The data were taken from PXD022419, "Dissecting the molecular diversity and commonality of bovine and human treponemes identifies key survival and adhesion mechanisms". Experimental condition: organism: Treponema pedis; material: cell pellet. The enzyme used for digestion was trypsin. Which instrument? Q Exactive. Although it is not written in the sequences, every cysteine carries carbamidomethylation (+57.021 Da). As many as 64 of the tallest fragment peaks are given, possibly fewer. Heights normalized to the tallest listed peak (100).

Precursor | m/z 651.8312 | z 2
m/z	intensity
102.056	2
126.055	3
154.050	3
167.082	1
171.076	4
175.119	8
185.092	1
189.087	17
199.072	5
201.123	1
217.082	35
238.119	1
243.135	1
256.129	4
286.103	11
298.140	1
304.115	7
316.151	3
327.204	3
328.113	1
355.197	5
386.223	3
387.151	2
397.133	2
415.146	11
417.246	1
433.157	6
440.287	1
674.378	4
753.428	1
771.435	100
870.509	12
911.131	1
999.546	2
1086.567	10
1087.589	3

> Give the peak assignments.
y7 771.435; b2 217.082; a2 189.087; y8 870.509; b3-H2O 286.103; b4-H2O 415.146; y1 175.119; b3 304.115; b4 433.157; b2-H2O 199.072; int. VPSA 355.197; int. PSA 256.129; y6 674.378; int. SEV 316.151; y7++ 386.223; y9 999.546; E immonium 102.056; y3 417.246; int. SEV-H2O 298.140; y7-H2O 753.428; int. PS 185.092; int. PS-H2O 167.082; int. PSA-H2O 238.119; int. LE 243.135

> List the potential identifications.
- SESEVPSAVLER	confident, 99%

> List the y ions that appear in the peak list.
y1, y3, y6, y7, y8 and y9.

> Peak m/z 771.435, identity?
Ion y7 is the peak at m/z 771.435: the last 7 residues (PSAVLER), charge 1+.